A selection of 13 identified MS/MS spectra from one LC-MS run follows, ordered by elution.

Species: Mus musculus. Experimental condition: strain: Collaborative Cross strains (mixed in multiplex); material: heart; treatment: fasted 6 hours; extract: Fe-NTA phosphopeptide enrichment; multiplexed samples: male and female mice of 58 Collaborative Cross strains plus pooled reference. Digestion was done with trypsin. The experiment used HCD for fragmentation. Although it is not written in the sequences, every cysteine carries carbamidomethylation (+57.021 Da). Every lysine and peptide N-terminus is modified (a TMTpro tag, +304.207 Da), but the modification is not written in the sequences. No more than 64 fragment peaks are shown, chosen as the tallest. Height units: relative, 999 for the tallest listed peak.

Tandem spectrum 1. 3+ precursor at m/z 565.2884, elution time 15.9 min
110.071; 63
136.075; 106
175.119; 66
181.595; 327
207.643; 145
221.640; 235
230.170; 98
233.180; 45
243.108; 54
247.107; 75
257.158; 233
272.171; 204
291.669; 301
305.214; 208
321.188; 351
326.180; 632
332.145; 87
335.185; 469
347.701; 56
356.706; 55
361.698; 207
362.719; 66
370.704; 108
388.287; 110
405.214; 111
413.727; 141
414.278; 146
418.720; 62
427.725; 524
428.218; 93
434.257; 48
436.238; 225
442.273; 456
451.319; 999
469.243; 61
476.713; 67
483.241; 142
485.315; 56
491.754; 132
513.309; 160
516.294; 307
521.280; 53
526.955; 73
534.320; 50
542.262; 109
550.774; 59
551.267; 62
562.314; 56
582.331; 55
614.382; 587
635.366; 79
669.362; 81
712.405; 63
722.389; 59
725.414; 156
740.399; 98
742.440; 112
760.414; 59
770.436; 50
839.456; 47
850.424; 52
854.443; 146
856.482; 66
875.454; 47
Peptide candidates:
1) HAS[Phospho]SANQYK (confidence 0.95)
2) HASS[Phospho]ANQYK (confidence 0.05)
The fragments leave the site open.
Calculated monoisotopic mass: 1692.8482 Da; Error: -2.8 ppm; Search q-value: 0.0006
Peak annotations, assuming the first: y1 +K at 451.319 | y2 +Y at 614.382 | y3 +Q at 742.440 | y4 +N at 856.482 | b1 +H at 442.273 | b1++ at 221.640 | b2 +A at 513.309 | b2++ at 257.158 | b6++ at 476.713 | y3-NH3 at 725.414 | y4-NH3 at 839.456 | b3-H3PO4 at 582.331 | b3-H3PO4++ at 291.669 | b4-H3PO4 at 669.362 | b4-H3PO4++ at 335.185 | b5-H3PO4 at 740.399 | b5-H3PO4++ at 370.704 | b6-H3PO4 at 854.443 | b6-H3PO4++ at 427.725 | b7-H3PO4++ at 491.754 | a1 at 414.278 | a2 at 485.315 | int. NQ at 243.108 | imm. H at 110.071 | imm. Y at 136.075 | intact tag at 305.214

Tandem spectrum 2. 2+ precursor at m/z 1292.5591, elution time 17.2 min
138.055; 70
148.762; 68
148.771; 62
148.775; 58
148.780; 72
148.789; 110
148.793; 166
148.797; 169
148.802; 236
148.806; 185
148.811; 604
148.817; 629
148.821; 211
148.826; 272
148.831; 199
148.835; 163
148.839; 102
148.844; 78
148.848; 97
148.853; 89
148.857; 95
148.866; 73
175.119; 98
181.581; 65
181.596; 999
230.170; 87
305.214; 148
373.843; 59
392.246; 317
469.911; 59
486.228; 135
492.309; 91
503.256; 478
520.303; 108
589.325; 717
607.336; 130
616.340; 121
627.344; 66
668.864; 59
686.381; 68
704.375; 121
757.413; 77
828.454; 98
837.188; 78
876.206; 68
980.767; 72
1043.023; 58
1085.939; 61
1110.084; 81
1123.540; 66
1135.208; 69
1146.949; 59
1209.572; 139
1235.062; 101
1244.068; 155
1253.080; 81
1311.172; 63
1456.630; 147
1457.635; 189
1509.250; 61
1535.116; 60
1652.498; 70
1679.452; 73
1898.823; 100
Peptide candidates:
1) SQS[Phospho]PAASDCSSSSSSASLPSSGR (confidence 0.85)
2) SQSPAAS[Phospho]DCSSSSSSASLPSSGR (confidence 0.15)
The fragments leave the site open.
Calculated monoisotopic mass: 2583.1081 Da; Error: -1.7 ppm
Peak annotations, assuming the first: y1 +R at 175.119 | y5 at 503.256 | y6 +L at 616.340 | y13 at 1209.572 | y15 +CS at 1456.630 | b1 +S at 392.246 | b2 +Q at 520.303 | y5-NH3 at 486.228 | b3-H3PO4 at 589.325 | b4-H3PO4 at 686.381 | b5-H3PO4 at 757.413 | b6-H3PO4 at 828.454 | a2 at 492.309 | intact tag at 305.214 | y15 isotope at 1457.635

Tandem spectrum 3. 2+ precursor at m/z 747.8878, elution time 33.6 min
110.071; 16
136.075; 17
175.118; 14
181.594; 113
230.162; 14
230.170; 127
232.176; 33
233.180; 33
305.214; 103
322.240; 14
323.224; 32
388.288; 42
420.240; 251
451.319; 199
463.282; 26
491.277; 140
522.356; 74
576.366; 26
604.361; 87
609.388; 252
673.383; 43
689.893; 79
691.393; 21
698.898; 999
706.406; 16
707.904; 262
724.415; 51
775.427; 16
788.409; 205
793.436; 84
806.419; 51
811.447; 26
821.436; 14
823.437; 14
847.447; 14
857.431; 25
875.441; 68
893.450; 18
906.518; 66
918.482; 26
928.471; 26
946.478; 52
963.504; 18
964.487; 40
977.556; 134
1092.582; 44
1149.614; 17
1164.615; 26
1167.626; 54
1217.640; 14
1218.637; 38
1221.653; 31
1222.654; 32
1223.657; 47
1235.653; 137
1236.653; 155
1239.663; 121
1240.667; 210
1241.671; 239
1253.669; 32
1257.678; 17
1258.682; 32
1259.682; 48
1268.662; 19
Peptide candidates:
1) DALS[Phospho]DSAK (confidence 0.95)
Calculated monoisotopic mass: 1493.7624 Da; Error: -0.9 ppm; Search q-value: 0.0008
Peak annotations: y1 +K at 451.319 | y2 +A at 522.356 | y3 +S at 609.388 | y4 +D at 724.415 | b1 +D at 420.240 | b2 +A at 491.277 | b3 +L at 604.361 | y4-H2O at 706.406 | y5-H3PO4 at 793.436 | y6-H3PO4 at 906.518 | y7-H3PO4 at 977.556 | b4-H3PO4 at 673.383 | b5-H3PO4 at 788.409 | b6-H3PO4 at 875.441 | b7-H3PO4 at 946.478 | a2 at 463.282 | a3 at 576.366 | precursor-H3PO4++ at 698.898 | intact tag at 305.214

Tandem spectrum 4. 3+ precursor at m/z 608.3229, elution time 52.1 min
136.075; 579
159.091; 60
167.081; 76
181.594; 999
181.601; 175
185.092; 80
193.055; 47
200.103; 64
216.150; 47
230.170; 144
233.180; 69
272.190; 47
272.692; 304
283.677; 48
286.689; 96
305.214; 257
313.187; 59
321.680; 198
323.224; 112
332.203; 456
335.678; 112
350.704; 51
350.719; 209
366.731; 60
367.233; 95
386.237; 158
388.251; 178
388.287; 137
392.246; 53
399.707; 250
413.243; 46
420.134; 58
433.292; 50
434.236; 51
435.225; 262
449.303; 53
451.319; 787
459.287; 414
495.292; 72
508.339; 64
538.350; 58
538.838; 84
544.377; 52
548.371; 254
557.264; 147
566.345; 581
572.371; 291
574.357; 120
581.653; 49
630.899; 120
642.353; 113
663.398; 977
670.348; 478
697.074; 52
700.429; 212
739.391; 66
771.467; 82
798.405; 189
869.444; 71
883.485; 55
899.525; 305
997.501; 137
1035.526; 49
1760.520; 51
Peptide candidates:
1) T[Phospho]AIQAAGYPDK (confidence 0.99)
Calculated monoisotopic mass: 1821.9523 Da; Error: -3.0 ppm; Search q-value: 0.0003
Peak annotations: y1 +K at 451.319 | y2 +D at 566.345 | y2++ at 283.677 | y3 +P at 663.398 | y3++ at 332.203 | y5 +GY at 883.485 | b2 +T[Phospho]A at 557.264 | b3 +I at 670.348 | b4 +Q at 798.405 | b5 +A at 869.444 | b7 +AG at 997.501 | b2-H3PO4 at 459.287 | b3-H3PO4 at 572.371 | b4-H3PO4 at 700.429 | b5-H3PO4 at 771.467 | b7-H3PO4 at 899.525 | a3 at 642.353 | int. QA at 200.103 | int. AIQ at 313.187 | imm. Y at 136.075 | intact tag at 305.214

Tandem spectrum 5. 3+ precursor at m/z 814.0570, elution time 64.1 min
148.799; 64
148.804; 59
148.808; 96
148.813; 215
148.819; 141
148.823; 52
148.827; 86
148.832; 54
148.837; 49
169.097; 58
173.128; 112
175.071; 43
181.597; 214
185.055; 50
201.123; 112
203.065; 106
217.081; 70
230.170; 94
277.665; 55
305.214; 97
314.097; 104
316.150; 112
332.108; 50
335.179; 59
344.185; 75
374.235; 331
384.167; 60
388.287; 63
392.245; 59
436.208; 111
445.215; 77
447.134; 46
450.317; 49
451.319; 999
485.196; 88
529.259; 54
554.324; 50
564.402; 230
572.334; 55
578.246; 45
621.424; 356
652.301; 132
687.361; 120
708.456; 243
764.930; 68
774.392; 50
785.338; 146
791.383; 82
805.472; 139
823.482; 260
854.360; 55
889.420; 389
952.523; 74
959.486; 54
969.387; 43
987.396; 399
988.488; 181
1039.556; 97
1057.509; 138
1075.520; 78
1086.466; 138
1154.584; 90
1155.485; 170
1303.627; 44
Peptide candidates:
1) S[Phospho]PTDSDVSLDSEDSGLK (confidence 0.90)
2) SPT[Phospho]DSDVSLDSEDSGLK (confidence 0.10)
The fragments leave the site open.
Calculated monoisotopic mass: 2439.1551 Da; Error: -2.4 ppm; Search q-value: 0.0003
Peak annotations, assuming the first: y1 +K at 451.319 | y2 +L at 564.402 | y3 +G at 621.424 | y4 +S at 708.456 | y5 +D at 823.482 | y6 +E at 952.523 | y7 +S at 1039.556 | y8 +D at 1154.584 | b4 at 785.338 | b6 +SD at 987.396 | b7 +V at 1086.466 | y5-H2O at 805.472 | b3-H3PO4 at 572.334 | b3-H2O at 652.301 | b4-H3PO4 at 687.361 | b5-H3PO4 at 774.392 | b5-H2O at 854.360 | b6-H3PO4 at 889.420 | b6-H2O at 969.387 | b7-H3PO4 at 988.488 | b8-H3PO4 at 1075.520 | b8-H2O at 1155.485 | b10-H3PO4 at 1303.627 | int. SL-CO at 173.128 | int. DS-CO at 175.071 | int. DS-H2O at 185.055 | int. SL at 201.123 | int. DS at 203.065 | int. TD at 217.081 | int. DSE-H2O at 314.097 | int. SLD at 316.150 | int. DSE at 332.108 | int. DSED at 447.134 | intact tag at 305.214

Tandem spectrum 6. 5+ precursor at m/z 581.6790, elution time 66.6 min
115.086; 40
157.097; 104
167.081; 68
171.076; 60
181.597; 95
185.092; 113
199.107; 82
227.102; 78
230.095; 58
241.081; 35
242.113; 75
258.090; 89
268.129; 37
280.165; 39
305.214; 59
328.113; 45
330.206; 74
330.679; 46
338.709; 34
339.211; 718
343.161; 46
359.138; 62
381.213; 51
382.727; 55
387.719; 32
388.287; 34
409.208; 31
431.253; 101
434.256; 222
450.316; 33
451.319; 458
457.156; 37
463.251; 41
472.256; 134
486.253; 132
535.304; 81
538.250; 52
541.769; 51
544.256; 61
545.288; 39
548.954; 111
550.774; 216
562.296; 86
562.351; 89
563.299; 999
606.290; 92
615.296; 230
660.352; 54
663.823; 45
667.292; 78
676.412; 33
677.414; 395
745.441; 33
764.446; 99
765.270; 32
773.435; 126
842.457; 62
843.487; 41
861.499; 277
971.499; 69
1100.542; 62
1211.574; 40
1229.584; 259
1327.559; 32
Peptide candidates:
1) EEPLS[Phospho]EEEPCTSTAVPSPEK (confidence 0.99)
Calculated monoisotopic mass: 2903.3644 Da; Error: -2.0 ppm; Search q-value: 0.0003
Peak annotations: y1 +K at 451.319 | y3 +PE at 677.414 | y3++ at 339.211 | y4 +S at 764.446 | y4++ at 382.727 | y5 +P at 861.499 | y5++ at 431.253 | b1 +E at 434.256 | b2 +E at 563.299 | b3 +P at 660.352 | b4 +L at 773.435 | b8 at 1327.559 | y2-H2O at 562.351 | y3-H2O++ at 330.206 | y5-H2O at 843.487 | b2-H2O at 545.288 | b5-H3PO4 at 842.457 | b6-H3PO4 at 971.499 | b7-H3PO4 at 1100.542 | b8-H3PO4 at 1229.584 | a2 at 535.304 | a4 at 745.441 | int. PS-CO at 157.097 | int. PS-H2O at 167.081 | int. PS at 185.092 | int. EP-CO at 199.107 | int. EP at 227.102 | int. PC-CO at 230.095 | int. PC at 258.090 | int. PCT at 359.138 | int. VPSP at 381.213 | int. PLS[Phospho]EEE at 765.270 | intact tag at 305.214

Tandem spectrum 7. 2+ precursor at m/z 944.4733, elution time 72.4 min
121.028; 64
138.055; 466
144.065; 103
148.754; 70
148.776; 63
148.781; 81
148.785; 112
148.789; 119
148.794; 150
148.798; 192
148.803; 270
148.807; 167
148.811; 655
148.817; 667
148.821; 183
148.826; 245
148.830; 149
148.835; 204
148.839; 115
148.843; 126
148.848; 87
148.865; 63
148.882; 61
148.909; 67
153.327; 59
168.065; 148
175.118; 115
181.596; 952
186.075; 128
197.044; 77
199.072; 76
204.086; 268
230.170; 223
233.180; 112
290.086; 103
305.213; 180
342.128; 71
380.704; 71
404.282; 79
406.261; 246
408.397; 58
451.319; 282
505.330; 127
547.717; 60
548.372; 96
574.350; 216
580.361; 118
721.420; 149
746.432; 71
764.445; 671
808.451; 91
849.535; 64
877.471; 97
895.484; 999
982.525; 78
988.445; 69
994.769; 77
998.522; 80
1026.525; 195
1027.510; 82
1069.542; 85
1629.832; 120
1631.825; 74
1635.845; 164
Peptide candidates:
1) TVS[Phospho]FSSMPSEK (confidence 0.98)
Calculated monoisotopic mass: 1886.9346 Da; Error: -1.4 ppm; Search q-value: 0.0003
Peak annotations: y1 +K at 451.319 | y2 +E at 580.361 | y4 +PS at 764.445 | y5 +M at 895.484 | y6 +S at 982.525 | y7 +S at 1069.542 | b1 +T at 406.261 | b2 +V at 505.330 | y4-H2O at 746.432 | y5-H2O at 877.471 | b3-H3PO4 at 574.350 | b4-H3PO4 at 721.420 | b5-H3PO4 at 808.451 | b7-H3PO4 at 1026.525 | intact tag at 305.213

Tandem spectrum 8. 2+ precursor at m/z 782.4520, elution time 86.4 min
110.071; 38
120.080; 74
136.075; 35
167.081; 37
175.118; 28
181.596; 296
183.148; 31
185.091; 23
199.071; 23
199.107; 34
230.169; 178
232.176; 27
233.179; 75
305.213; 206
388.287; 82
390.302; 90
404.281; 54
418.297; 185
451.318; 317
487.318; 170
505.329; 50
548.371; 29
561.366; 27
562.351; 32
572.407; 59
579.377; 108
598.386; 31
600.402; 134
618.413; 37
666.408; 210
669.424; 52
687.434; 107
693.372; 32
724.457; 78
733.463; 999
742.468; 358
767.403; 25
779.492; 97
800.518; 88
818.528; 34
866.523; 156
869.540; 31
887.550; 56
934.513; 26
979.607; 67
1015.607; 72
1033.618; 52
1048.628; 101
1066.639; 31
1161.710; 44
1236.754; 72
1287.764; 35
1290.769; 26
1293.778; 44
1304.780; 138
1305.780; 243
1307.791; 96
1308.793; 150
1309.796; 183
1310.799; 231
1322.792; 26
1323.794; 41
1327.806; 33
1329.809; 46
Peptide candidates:
1) LS[Phospho]LSLSQK (confidence 0.98)
Calculated monoisotopic mass: 1562.8930 Da; Error: -2.3 ppm; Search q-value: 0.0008
Peak annotations: y1 +K at 451.318 | y2 +Q at 579.377 | y3 +S at 666.408 | y4 +L at 779.492 | y5 +S at 866.523 | y6 +L at 979.607 | b1 +L at 418.297 | y2-H2O at 561.366 | y2-NH3 at 562.351 | y7-H3PO4 at 1048.628 | b2-H3PO4 at 487.318 | b3-H3PO4 at 600.402 | b4-H3PO4 at 687.434 | b4-H2O at 767.403 | b5-H3PO4 at 800.518 | b6-H3PO4 at 887.550 | b7-H3PO4 at 1015.607 | a1 at 390.302 | precursor-H3PO4++ at 733.463 | intact tag at 305.213

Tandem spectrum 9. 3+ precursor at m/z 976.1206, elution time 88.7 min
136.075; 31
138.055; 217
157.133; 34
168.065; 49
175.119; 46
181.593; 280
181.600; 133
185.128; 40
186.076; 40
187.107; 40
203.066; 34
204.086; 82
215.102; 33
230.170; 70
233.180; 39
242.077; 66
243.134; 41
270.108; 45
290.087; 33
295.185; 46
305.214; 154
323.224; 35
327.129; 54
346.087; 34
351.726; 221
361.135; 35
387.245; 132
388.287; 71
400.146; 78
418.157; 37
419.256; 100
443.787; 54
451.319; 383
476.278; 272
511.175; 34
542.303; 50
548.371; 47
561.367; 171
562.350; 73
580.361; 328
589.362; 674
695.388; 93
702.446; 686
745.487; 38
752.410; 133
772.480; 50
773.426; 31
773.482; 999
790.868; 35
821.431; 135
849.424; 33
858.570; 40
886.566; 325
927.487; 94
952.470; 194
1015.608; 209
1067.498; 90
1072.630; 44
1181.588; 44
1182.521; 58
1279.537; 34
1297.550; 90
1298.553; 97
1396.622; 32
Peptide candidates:
1) NGILAIEGTGSDVDDDMS[Phospho]GDEK (confidence 0.99)
Calculated monoisotopic mass: 2925.3448 Da; Error: -1.6 ppm
Peak annotations: y1 +K at 451.319 | y2 +E at 580.361 | y3 +D at 695.388 | y4 +G at 752.410 | b1 +N at 419.256 | b2 +G at 476.278 | b3 +I at 589.362 | b4 +L at 702.446 | b5 +A at 773.482 | b6 +I at 886.566 | b7 +E at 1015.608 | b8 +G at 1072.630 | y2-H2O at 562.350 | y5-H3PO4 at 821.431 | y6-H3PO4 at 952.470 | y7-H3PO4 at 1067.498 | y8-H3PO4 at 1182.521 | y9-H3PO4 at 1297.550 | y10-H3PO4 at 1396.622 | a3 at 561.367 | a5 at 745.487 | a6 at 858.570 | int. LA-CO at 157.133 | int. LA at 185.128 | int. DV-CO at 187.107 | int. SD at 203.066 | int. DV at 215.102 | int. IE at 243.134 | int. DDD at 346.087 | int. TGSD at 361.135 | intact tag at 305.214 | y9-H3PO4 isotope at 1298.553

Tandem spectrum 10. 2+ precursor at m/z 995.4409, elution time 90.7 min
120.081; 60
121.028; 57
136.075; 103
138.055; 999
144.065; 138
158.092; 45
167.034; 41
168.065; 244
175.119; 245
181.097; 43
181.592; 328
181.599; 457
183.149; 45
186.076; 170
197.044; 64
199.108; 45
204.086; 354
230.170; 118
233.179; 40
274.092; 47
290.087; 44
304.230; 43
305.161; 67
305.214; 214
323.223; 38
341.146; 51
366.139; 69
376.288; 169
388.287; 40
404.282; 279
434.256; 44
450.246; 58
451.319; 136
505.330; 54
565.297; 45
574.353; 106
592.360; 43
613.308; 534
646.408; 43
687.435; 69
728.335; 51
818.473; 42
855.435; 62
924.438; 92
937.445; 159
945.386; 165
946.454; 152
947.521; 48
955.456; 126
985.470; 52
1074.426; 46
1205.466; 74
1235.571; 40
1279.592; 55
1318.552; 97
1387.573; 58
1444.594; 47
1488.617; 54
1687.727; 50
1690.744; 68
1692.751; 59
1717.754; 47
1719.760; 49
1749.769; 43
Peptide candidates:
1) VTS[Phospho]LMEGCDYQFR (confidence 0.99)
Calculated monoisotopic mass: 1988.8698 Da; Error: -1.3 ppm; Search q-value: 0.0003
Peak annotations: y1 +R at 175.119 | y3 +QF at 450.246 | y4 +Y at 613.308 | y5 +D at 728.335 | y7 +GC at 945.386 | y8 +E at 1074.426 | y9 +M at 1205.466 | y10 +L at 1318.552 | b1 +V at 404.282 | b2 +T at 505.330 | y1-NH3 at 158.092 | y2-NH3 at 305.161 | y11-H3PO4 at 1387.573 | y12-H3PO4 at 1488.617 | b3-H3PO4 at 574.353 | b4-H3PO4 at 687.435 | b5-H3PO4 at 818.473 | b6-H3PO4 at 947.521 | b9-H3PO4 at 1279.592 | a1 at 376.288 | precursor-H3PO4++ at 946.454 | imm. F at 120.081 | imm. Y at 136.075 | intact tag at 305.214

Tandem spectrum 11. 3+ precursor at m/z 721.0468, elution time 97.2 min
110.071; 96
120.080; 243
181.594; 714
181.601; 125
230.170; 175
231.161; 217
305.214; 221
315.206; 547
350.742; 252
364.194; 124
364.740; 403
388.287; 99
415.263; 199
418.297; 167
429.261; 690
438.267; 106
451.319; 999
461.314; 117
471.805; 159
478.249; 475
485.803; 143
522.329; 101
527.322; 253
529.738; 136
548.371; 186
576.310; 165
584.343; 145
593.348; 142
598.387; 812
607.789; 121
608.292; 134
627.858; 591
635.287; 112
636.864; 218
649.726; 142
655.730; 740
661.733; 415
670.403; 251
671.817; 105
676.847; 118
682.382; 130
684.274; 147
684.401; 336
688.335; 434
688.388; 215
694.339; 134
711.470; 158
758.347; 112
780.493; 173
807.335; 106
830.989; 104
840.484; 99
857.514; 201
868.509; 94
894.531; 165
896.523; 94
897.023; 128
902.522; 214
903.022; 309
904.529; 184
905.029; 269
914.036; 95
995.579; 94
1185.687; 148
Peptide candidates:
1) RVS[Phospho]VELTNS[Phospho]LFK (confidence 0.99)
Calculated monoisotopic mass: 2160.1242 Da; Error: -2.6 ppm
Peak annotations: y1 +K at 451.319 | y2 +F at 598.387 | y3 +L at 711.470 | b1 +R at 461.314 | b1++ at 231.161 | b3++ +VS[Phospho] at 364.194 | b5++ +VE at 478.249 | y4-H3PO4 at 780.493 | y5-H3PO4 at 894.531 | y6-H3PO4 at 995.579 | b3-H3PO4++ at 315.206 | b4-H3PO4++ at 364.740 | b5-H3PO4 at 857.514 | b5-H3PO4++ at 429.261 | b6-H3PO4++ at 485.803 | b7-H2O++ at 576.310 | b8-H3PO4 at 1185.687 | b8-H3PO4++ at 593.348 | b9-H3PO4++ at 676.847 | precursor-H3PO4+++ at 688.388 | imm. F at 120.080 | intact tag at 305.214

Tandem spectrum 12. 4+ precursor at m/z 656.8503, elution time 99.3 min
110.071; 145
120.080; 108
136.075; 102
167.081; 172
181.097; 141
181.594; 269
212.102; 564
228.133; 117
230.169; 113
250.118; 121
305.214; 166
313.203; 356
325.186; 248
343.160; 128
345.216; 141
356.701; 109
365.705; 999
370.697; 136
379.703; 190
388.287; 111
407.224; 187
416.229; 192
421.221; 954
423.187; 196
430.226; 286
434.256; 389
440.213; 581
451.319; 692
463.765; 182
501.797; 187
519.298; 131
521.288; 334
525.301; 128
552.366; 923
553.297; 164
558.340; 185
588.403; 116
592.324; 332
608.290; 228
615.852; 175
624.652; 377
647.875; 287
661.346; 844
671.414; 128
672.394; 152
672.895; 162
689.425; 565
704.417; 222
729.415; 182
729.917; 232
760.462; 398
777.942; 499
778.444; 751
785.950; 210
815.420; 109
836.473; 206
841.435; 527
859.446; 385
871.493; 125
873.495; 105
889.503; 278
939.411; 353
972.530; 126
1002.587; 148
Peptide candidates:
1) ESAS[Phospho]PTIPNLDLLEAHTK (confidence 0.99)
Calculated monoisotopic mass: 2623.3755 Da; Error: -1.3 ppm; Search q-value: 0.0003
Peak annotations: y1 +K at 451.319 | y2 +T at 552.366 | y3 +H at 689.425 | y3++ at 345.216 | y4 +A at 760.462 | y5 +E at 889.503 | y6 +L at 1002.587 | y6++ at 501.797 | y7++ +L at 558.340 | y8++ +D at 615.852 | y9++ +L at 672.394 | y10++ +N at 729.415 | y11++ +P at 777.942 | b1 +E at 434.256 | b2 +S at 521.288 | b3 +A at 592.324 | y3-H2O at 671.414 | y5-H2O at 871.493 | b4-H3PO4 at 661.346 | b6-H3PO4 at 859.446 | b6-H2O at 939.411 | b7-H3PO4 at 972.530 | int. PN at 212.102 | int. NL at 228.133 | int. IPN at 325.186 | int. NLD at 343.160 | int. PNLD at 440.213 | int. PNLDL at 553.297 | imm. H at 110.071 | intact tag at 305.214 | y9++ isotope at 672.895 | y10++ isotope at 729.917 | y11++ isotope at 778.444

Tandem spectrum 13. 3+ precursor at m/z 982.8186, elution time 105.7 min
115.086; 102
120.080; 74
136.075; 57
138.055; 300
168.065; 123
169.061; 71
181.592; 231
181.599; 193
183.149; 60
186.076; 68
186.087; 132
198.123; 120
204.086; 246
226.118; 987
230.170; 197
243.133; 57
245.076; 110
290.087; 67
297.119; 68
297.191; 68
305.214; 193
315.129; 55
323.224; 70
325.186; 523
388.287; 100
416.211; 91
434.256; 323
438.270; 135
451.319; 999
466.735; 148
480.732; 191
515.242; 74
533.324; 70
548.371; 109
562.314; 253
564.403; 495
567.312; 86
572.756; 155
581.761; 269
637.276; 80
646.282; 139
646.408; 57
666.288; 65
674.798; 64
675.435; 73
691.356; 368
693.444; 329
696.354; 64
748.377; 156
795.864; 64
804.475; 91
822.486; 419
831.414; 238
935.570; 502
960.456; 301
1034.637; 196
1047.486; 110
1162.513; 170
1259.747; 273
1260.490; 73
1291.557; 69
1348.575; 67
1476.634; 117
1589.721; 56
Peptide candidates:
1) EQEGT[Phospho]ESDEGQLPQVLEELK (confidence 0.95)
Calculated monoisotopic mass: 2945.4404 Da; Error: -2.2 ppm
Peak annotations: y1 +K at 451.319 | y2 +L at 564.403 | y3 +E at 693.444 | y4 +E at 822.486 | y5 +L at 935.570 | y6 +V at 1034.637 | y8 +PQ at 1259.747 | b1 +E at 434.256 | b2 +Q at 562.314 | b3 +E at 691.356 | b4 +G at 748.377 | b8 at 1260.490 | y3-H2O at 675.435 | y4-H2O at 804.475 | b5-H3PO4 at 831.414 | b6-H3PO4 at 960.456 | b7-H3PO4 at 1047.486 | b8-H3PO4 at 1162.513 | b9-H3PO4 at 1291.557 | b10-H3PO4 at 1348.575 | b11-H3PO4 at 1476.634 | b12-H3PO4 at 1589.721 | int. GQ at 186.087 | int. PQ-CO at 198.123 | int. PQ at 226.118 | int. LE at 243.133 | int. DE at 245.076 | int. QEG-H2O at 297.119 | int. QEG at 315.129 | int. PQV at 325.186 | int. LPQV at 438.270 | int. PQVLE at 567.312 | int. PQVLEE at 696.354 | intact tag at 305.214